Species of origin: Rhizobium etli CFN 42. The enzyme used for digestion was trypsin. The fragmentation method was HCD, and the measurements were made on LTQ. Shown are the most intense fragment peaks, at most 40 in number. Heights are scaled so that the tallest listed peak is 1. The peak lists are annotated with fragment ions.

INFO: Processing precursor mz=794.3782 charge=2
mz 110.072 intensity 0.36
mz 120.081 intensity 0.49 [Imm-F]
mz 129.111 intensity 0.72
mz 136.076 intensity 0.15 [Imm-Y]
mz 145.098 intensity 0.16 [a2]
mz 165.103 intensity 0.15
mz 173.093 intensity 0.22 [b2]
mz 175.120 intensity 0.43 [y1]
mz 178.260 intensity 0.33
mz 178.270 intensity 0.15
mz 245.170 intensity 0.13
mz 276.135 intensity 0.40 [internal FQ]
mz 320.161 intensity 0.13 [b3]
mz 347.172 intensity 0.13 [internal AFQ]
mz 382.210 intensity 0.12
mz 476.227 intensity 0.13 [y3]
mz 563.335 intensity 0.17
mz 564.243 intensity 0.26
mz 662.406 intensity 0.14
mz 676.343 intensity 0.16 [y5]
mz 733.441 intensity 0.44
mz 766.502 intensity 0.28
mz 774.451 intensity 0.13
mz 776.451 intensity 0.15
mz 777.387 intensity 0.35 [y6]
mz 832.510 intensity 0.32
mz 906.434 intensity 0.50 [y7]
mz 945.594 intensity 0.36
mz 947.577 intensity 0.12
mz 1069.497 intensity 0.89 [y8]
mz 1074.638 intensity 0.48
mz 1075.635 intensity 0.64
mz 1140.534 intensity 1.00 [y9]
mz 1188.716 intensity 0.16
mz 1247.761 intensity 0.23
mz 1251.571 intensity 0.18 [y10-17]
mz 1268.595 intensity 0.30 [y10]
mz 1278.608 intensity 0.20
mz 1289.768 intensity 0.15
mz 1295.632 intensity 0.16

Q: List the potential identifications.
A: TAFQAYETSIWDR
Assignment confidence: secure
Alternatives: -

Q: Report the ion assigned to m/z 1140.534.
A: m/z 1140.534 is labelled y9, which refers to the last 9 residues (AYETSIWDR), charge 1+.

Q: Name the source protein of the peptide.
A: Flagellar motor switch protein FliG (fliG, Q2KCG9), residues 109 to 121.

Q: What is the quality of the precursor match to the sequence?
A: The m/z calculates to 794.3755, so the error is +3.4 ppm.